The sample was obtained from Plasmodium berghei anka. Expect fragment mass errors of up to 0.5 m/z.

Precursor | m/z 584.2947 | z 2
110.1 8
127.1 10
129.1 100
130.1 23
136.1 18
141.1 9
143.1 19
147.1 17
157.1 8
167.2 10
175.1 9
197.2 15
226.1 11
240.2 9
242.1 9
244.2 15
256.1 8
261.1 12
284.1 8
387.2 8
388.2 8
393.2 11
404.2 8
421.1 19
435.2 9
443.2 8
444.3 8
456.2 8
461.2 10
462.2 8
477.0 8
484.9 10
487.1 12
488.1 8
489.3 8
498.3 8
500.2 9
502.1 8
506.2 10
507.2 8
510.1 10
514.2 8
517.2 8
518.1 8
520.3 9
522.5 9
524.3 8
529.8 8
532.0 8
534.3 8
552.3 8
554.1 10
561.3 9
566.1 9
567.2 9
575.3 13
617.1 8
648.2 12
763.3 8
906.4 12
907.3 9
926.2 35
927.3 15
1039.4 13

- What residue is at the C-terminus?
  Lysine, i.e. K.

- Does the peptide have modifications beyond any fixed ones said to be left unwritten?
  Yes - carbamidomethylation on C7.

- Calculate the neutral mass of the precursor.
  1166.575 Da, i.e. (m/z − 1.00728) × 2.

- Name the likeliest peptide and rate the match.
  KIYDNLC[Carbamidomethyl]NK [firm, 99%]

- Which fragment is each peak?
  y1-H2O: 129.1
imm(Y): 136.1
y1: 147.1
b2: 242.1
y2: 261.1
b3-H2O: 387.2
y3: 421.1
b4-H2O: 502.1
y4-NH3: 517.2
y8++ or b4: 520.3
y4: 534.3
prec-H2O++: 575.3
b5-NH3: 617.1
y5: 648.2
y6: 763.3
y7: 926.2
y7 iso1: 927.3
y8: 1039.4

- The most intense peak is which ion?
  m/z 129.1 is y1-H2O: the last residue (K), charge 1+ after loss of water.

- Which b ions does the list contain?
  b2.

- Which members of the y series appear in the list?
  y1, y2, y3, y4, y5, y6, y7 and y8.

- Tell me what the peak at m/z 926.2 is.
  At m/z 926.2: y7, corresponding to the last 7 residues (YDNLCNK), charge 1+.